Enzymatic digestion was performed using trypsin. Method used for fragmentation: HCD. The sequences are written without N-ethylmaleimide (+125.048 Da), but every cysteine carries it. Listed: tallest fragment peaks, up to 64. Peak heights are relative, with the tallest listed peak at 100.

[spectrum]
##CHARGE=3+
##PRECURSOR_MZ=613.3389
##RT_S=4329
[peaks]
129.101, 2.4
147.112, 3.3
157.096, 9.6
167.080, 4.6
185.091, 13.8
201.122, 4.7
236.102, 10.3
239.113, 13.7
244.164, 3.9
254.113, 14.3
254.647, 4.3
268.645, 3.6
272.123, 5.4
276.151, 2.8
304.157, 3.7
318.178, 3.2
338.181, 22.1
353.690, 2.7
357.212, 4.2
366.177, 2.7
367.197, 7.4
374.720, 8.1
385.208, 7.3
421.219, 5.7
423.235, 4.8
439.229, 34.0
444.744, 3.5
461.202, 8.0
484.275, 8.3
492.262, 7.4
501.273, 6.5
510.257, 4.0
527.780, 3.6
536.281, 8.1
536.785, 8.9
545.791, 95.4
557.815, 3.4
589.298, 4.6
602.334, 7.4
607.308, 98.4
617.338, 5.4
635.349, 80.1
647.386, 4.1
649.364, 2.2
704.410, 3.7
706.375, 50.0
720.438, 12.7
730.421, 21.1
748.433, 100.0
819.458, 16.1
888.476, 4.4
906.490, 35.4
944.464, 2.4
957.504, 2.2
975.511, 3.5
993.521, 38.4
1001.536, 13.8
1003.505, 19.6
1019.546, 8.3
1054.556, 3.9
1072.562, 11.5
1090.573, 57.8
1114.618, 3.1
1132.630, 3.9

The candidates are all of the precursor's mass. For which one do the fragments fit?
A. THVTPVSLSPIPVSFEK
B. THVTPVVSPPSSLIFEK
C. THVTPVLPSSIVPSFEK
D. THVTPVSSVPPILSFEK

C.

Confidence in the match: near certain
Peaks accounted for: y1 +K = 147.112 | y2 +E = 276.151 | y4 +SF = 510.257 | y5 +P = 607.308 | y5²⁺ = 304.157 | y6 +V = 706.375 | y6²⁺ = 353.690 | y7 +I = 819.458 | y8 +S = 906.490 | y9 +S = 993.521 | y10 +P = 1090.573 | y10²⁺ = 545.791 | y11²⁺ +L = 602.334 | b2 +TH = 239.113 | b3 +V = 338.181 | b4 +T = 439.229 | b5 +P = 536.281 | b5²⁺ = 268.645 | b6 +V = 635.349 | b6²⁺ = 318.178 | b7 +L = 748.433 | b7²⁺ = 374.720 | b10 +PSS = 1019.546 | b11 +I = 1132.630 | y1-H2O = 129.101 | y5-H2O = 589.298 | y8-H2O = 888.476 | y8-H2O²⁺ = 444.744 | y9-H2O = 975.511 | y10-H2O = 1072.562 | y10-H2O²⁺ = 536.785 | b4-H2O = 421.219 | b6-H2O = 617.338 | b7-H2O = 730.421 | b10-H2O = 1001.536 | b10-H2O²⁺ = 501.273 | b11-H2O = 1114.618 | b11-H2O²⁺ = 557.815 | a7 = 720.438 | int. PS-CO = 157.096 | int. PS-H2O = 167.080 | int. PS = 185.091 | int. VT = 201.122 | int. PSS-H2O = 254.113 | int. PSS = 272.123 | int. LPSS = 385.208 | int. PSFE = 461.202 | int. PSSIV = 484.275